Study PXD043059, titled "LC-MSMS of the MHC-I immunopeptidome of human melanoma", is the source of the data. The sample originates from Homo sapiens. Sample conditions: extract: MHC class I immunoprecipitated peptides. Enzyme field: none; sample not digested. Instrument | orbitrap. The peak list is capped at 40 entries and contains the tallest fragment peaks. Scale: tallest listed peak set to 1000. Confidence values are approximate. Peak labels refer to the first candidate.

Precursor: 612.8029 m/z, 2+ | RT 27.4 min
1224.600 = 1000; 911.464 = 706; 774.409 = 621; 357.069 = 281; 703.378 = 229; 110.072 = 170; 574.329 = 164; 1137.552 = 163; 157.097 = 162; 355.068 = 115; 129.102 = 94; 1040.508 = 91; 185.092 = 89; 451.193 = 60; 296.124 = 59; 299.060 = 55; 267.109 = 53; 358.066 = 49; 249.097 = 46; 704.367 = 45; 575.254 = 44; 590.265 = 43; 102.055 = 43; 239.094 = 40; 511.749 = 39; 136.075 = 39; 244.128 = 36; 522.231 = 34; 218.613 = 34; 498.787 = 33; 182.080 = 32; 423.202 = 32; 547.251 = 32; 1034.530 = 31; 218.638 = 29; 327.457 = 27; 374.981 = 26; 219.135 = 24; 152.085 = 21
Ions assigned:
mz,ion
219.135,y2
574.329,y5
703.378,y6
774.409,y7
911.464,y8
1040.508,y9
1137.552,y10
185.092,b2
451.193,b4
522.231,b5
547.251,b10^2
511.749,y9-H2O^2
296.124,b3-H2O
157.097,a2
1224.600,precursor
249.097,int EH-H2O
267.109,int EH
102.055,E immonium
110.072,H immonium
Leading candidate: SPEHAEARQSL - 99%
Modified residues: none | Molecular formula: C50H81N17O19 | Precursor mass error: +1.5 ppm | Backbone bonds with an ion: 8 of 10 | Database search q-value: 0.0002 | Species: Homo sapiens | Precursor neutral mass: 1223.591 Da